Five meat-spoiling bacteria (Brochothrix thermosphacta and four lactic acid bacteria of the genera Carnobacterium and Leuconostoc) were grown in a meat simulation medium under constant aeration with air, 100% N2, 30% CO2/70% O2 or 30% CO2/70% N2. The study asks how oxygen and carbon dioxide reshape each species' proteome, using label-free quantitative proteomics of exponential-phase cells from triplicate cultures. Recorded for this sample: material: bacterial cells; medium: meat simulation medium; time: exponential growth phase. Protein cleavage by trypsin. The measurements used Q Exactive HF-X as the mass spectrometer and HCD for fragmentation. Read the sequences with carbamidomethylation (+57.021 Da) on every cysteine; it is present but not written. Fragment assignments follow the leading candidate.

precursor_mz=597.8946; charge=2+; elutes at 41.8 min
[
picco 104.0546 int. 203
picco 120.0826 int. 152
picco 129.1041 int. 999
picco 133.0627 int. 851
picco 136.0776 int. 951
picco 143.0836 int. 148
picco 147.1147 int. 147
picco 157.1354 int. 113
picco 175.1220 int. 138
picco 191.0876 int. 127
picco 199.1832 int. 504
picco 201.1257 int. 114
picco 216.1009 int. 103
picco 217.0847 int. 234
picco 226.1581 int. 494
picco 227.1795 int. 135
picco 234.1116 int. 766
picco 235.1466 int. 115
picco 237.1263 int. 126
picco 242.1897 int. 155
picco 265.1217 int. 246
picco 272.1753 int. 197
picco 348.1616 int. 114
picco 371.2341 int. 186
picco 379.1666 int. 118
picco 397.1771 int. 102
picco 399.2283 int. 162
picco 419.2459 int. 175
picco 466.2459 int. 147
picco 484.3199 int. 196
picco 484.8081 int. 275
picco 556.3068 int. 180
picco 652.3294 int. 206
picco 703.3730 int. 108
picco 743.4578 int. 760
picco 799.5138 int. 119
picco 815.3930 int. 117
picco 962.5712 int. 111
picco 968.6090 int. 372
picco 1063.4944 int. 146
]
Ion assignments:
y_1 +K 147.1147
y_7 743.4578
y_9 +PK 968.6090
y_9++ 484.8081
b_2 +II 227.1795
y_1-H2O 129.1041
a_2 199.1832
Imm-M 104.0546
Likeliest peptide: IIPKPVVAMVK - 0.90
Elemental formula: C57H103N13O12S; Monoisotopic mass: 1193.7570 Da; Mass error: +14.8 ppm; Intensity explained: 32%; Bonds covered: 3 of 10; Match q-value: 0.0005; From protein: 1,4-dihydroxy-2-naphthoyl-CoA synthase (menB, A0A2R8A3L4); Order not shown by the fragments: P3-K4, P5-V10
Probable second peptide in the scan: LKEILTTYTN, 2+, precursor 598.34. Ions: y_1 133.0627, y_2 234.1116, b_2 242.1897, b_3 371.2341, y_3 397.1771, b_4 484.3199, b_8 962.5712